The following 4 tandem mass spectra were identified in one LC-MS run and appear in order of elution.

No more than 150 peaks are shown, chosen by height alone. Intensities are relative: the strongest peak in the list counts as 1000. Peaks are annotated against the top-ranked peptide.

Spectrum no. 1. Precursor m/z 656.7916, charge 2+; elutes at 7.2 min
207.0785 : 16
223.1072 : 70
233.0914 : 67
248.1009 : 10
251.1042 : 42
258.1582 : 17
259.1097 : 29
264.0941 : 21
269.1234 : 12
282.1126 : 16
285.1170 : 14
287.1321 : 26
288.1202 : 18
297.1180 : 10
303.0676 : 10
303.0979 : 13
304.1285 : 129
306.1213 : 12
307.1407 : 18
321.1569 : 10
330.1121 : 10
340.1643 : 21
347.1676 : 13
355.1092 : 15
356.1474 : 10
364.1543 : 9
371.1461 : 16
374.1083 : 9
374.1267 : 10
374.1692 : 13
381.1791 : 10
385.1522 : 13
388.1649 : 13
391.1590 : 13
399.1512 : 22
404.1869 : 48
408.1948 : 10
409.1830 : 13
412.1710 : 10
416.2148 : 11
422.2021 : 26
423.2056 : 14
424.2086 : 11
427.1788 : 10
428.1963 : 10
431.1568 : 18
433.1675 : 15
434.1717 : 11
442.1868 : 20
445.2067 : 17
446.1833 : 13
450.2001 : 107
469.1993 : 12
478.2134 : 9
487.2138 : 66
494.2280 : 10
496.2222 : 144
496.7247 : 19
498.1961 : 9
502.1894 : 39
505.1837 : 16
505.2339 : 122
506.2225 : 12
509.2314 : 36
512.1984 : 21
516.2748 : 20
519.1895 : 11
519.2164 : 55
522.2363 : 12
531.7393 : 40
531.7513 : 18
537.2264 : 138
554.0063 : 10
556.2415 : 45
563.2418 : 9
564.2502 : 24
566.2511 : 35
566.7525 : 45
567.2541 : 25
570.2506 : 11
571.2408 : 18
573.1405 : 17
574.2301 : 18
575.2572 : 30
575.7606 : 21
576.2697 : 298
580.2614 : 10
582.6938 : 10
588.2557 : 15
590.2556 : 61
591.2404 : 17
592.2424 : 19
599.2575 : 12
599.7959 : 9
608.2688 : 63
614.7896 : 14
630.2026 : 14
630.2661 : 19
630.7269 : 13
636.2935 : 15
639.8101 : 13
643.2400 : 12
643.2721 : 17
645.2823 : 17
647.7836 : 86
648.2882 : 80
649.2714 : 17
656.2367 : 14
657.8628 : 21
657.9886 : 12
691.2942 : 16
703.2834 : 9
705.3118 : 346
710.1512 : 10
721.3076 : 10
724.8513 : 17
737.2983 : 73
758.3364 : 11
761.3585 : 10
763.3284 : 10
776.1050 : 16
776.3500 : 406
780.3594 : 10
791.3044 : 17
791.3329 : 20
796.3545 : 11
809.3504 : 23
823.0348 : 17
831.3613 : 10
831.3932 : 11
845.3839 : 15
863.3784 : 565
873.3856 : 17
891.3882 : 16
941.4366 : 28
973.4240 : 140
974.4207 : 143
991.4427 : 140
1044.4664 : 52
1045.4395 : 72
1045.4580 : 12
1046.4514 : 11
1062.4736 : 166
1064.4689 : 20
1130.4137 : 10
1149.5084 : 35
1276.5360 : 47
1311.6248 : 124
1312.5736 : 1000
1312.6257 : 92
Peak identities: 347.1676 (y(3) +DGR); 404.1869 (y(4) +G); 505.2339 (y(5) +T); 576.2697 (y(6) +A); 705.3118 (y(7) +E); 776.3500 (y(8) +A); 863.3784 (y(9) +S); 991.4427 (y(10) +Q); 496.2222 (y(10)^2); 1062.4736 (y(11) +A); 531.7393 (y(11)^2); 1149.5084 (y(12) +S); 575.2572 (y(12)^2); 251.1042 (b(2) +YS); 450.2001 (b(4) +AQ); 537.2264 (b(5) +S); 608.2688 (b(6) +A); 737.2983 (b(7) +E); 758.3364 (y(8)-H2O); 973.4240 (y(10)-H2O); 974.4207 (y(10)-NH3); 487.2138 (y(10)-H2O^2); 1044.4664 (y(11)-H2O); 1045.4395 (y(11)-NH3); 566.2511 (y(12)-H2O^2); 233.0914 (b(2)-H2O); 304.1285 (b(3)-H2O); 433.1675 (b(4)-NH3); 519.2164 (b(5)-H2O); 590.2556 (b(6)-H2O); 591.2404 (b(6)-NH3); 891.3882 (b(9)-H2O); 223.1072 (a(2)); 422.2021 (a(4)); 509.2314 (a(5)); 647.7836 (p-H2O^2); 1312.5736 (p); 269.1234 (internal SAQ-H2O); 287.1321 (internal SAQ); 288.1202 (internal SAE); 423.2056 (a(4) iso1); 496.7247 (y(10)^2 iso1); 566.7525 (y(12)-H2O^2 iso1); 567.2541 (y(12)-H2O^2 iso2); 575.7606 (y(12)^2 iso1); 648.2882 (p-H2O^2 iso1); 1046.4514 (y(11)-NH3 iso1)
Candidates:
#1 YSAQSAEATGDGR - 0.99
Formula: C52H81N17O23; Error: -0.4 ppm; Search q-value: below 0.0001; Neutral mass: 1311.569 Da

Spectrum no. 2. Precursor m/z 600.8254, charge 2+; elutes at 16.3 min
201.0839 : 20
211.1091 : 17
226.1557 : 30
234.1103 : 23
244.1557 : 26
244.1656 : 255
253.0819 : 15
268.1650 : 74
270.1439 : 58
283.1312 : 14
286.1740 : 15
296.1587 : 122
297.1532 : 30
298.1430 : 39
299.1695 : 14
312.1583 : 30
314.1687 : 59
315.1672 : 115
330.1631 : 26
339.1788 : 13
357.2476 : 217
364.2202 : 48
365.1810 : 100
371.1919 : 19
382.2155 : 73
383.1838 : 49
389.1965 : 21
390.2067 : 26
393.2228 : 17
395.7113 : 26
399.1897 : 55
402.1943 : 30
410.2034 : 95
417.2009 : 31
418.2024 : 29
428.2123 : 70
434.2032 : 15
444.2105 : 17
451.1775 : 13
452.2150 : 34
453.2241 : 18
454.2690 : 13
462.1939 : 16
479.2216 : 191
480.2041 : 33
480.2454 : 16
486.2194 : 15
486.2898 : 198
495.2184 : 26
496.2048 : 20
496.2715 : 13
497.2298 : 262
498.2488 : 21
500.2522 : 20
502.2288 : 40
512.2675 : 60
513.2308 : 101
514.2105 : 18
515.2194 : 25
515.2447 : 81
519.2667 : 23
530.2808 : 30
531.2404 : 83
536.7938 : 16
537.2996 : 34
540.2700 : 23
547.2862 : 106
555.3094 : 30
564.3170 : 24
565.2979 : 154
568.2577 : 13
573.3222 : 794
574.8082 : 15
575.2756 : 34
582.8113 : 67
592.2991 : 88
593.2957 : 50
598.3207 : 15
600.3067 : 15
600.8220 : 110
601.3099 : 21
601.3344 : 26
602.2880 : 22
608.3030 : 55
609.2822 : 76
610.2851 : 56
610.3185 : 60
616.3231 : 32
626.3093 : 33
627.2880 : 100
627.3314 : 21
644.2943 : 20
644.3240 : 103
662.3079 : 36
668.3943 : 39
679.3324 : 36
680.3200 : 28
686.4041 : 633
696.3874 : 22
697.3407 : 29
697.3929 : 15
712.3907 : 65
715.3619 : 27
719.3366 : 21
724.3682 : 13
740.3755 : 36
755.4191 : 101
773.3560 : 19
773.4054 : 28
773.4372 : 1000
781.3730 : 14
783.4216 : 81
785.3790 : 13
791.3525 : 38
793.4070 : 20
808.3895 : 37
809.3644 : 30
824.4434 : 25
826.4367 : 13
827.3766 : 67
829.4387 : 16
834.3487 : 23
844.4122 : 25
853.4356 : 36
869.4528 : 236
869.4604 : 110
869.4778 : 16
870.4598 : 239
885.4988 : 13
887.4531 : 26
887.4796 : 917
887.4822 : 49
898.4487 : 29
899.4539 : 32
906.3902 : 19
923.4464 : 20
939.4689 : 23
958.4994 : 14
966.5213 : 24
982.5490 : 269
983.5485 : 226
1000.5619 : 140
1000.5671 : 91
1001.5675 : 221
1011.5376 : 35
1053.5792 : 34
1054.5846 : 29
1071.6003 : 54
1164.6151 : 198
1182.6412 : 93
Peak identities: 244.1656 (y(2) +PK); 357.2476 (y(3) +L); 486.2898 (y(4) +E); 573.3222 (y(5) +S); 686.4041 (y(6) +L); 773.4372 (y(7) +S); 887.4822 (y(8) +N); 1000.5671 (y(9) +L); 1071.6003 (y(10) +A); 201.0839 (b(2) +EA); 314.1687 (b(3) +L); 428.2123 (b(4) +N); 515.2447 (b(5) +S); 715.3619 (b(7) +LS); 844.4122 (b(8) +E); 226.1557 (y(2)-H2O); 555.3094 (y(5)-H2O); 668.3943 (y(6)-H2O); 755.4191 (y(7)-H2O); 869.4604 (y(8)-H2O); 870.4598 (y(8)-NH3); 982.5490 (y(9)-H2O); 1053.5792 (y(10)-H2O); 296.1587 (b(3)-H2O); 410.2034 (b(4)-H2O); 497.2298 (b(5)-H2O); 610.3185 (b(6)-H2O); 697.3407 (b(7)-H2O); 827.3766 (b(8)-NH3); 939.4689 (b(9)-H2O); 286.1740 (a(3)); 600.8220 (p^2); 297.1532 (internal LNS-H2O); 299.1695 (internal ALN); 315.1672 (internal LNS); 330.1631 (internal LSE); 402.1943 (internal NSLS); 983.5485 (y(9)-H2O iso1); 1054.5846 (y(10)-H2O iso1)
Candidates:
#1 EALNSLSELPK - 0.99
Formula: C52H89N13O19; Error: -2.9 ppm; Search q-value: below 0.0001; Neutral mass: 1199.636 Da

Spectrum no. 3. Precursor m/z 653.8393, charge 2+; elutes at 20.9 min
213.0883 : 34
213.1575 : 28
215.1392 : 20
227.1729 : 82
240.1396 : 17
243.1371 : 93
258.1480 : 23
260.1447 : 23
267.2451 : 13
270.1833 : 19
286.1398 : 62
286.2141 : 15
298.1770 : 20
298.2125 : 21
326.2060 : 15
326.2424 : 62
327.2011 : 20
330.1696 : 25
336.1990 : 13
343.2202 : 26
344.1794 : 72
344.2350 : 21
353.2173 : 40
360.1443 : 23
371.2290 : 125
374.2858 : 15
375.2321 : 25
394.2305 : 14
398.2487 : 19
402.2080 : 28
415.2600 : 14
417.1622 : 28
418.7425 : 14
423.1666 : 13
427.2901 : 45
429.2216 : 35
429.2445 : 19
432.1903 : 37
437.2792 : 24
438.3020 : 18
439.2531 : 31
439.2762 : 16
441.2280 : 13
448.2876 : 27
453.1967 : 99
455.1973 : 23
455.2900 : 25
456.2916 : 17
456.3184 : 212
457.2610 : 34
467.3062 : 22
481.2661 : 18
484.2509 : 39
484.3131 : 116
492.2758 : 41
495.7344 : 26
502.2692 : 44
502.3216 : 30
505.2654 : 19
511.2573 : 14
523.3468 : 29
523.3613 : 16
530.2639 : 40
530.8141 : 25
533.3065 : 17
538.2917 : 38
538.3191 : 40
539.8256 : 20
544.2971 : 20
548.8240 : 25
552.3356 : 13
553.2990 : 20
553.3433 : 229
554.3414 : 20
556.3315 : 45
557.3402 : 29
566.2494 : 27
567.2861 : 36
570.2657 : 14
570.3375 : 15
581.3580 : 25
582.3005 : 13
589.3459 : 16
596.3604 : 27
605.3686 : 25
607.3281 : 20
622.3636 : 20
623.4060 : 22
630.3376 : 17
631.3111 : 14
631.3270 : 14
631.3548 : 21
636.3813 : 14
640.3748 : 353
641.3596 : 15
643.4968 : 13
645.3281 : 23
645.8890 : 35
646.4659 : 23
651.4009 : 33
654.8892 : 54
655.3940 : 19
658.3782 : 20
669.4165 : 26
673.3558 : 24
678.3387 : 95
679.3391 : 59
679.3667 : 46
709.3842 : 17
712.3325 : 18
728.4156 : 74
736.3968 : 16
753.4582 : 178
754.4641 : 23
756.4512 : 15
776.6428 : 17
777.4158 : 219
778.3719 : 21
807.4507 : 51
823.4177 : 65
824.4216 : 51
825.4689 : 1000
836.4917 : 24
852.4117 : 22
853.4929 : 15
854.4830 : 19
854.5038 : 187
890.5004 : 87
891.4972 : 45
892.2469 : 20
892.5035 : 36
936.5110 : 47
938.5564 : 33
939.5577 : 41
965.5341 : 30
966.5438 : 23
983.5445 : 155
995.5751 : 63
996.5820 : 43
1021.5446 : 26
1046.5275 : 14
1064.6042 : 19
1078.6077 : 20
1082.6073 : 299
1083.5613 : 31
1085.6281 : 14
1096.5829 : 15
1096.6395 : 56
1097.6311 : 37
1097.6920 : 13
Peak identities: 777.4158 (y(7)); 890.5004 (y(8) +L); 1021.5446 (y(9) +M); 286.1398 (b(3) +GVE); 530.2639 (b(5) +ML); 260.1447 (y(2)-H2O); 502.2692 (y(9)-H2O^2); 567.2861 (y(10)-NH3^2); 258.1480 (a(3)); 645.3281 (p-NH3^2); 891.4972 (y(8) iso1); 892.5035 (y(8) iso2)
Candidates:
#1 GVEMLVETGLMK - 0.90
Formula: C56H99N13O18S2; Error: -2.4 ppm; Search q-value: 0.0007; Neutral mass: 1305.664 Da

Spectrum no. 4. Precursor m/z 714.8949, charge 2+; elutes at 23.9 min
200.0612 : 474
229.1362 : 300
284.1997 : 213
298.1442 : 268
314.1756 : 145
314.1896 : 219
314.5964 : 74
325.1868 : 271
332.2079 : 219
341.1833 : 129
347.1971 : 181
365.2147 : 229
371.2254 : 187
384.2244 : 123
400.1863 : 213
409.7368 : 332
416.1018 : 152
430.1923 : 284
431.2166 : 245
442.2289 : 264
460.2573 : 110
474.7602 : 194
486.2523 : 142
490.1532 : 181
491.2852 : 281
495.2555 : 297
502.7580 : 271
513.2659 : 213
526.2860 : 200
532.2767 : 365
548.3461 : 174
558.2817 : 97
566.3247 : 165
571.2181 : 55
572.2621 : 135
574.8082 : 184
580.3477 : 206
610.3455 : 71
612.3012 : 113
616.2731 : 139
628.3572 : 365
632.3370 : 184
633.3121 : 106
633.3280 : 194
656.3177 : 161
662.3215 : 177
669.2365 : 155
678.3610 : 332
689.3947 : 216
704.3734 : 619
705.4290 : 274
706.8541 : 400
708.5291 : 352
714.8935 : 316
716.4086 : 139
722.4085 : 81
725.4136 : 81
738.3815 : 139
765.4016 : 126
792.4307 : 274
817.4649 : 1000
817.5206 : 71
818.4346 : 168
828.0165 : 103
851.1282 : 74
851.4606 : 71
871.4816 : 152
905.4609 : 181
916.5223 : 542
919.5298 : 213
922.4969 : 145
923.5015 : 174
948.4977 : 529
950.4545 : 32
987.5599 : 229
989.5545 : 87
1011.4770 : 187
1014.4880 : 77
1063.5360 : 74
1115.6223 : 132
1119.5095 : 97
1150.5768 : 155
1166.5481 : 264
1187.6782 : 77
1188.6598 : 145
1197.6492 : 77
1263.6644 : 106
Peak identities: 633.3280 (y(5)); 704.3734 (y(6) +A); 817.4649 (y(7) +L); 916.5223 (y(8) +V); 987.5599 (y(9) +A); 1115.6223 (y(10) +Q); 314.1756 (b(3) +ELA); 442.2289 (b(4) +Q); 513.2659 (b(5) +A); 725.4136 (b(7) +VL); 495.2555 (b(5)-H2O); 714.8935 (p^2); 384.2244 (internal LAQA)
Candidates:
#1 ELAQAVLAMDVLR - 0.99
Formula: C62H109N17O19S; Error: -3.8 ppm; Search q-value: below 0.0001; Neutral mass: 1427.775 Da

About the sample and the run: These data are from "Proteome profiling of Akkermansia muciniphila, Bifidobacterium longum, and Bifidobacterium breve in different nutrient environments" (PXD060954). Sample organism: Akkermansia muciniphila ATCC BAA-835. Conditions of this sample: strain: ATCC BAA-835; treatment: monoculture; medium: BHI base medium; material: cell pellet; time: 24 h. Proteolysis: trypsin. MS instrument: timsTOF Pro.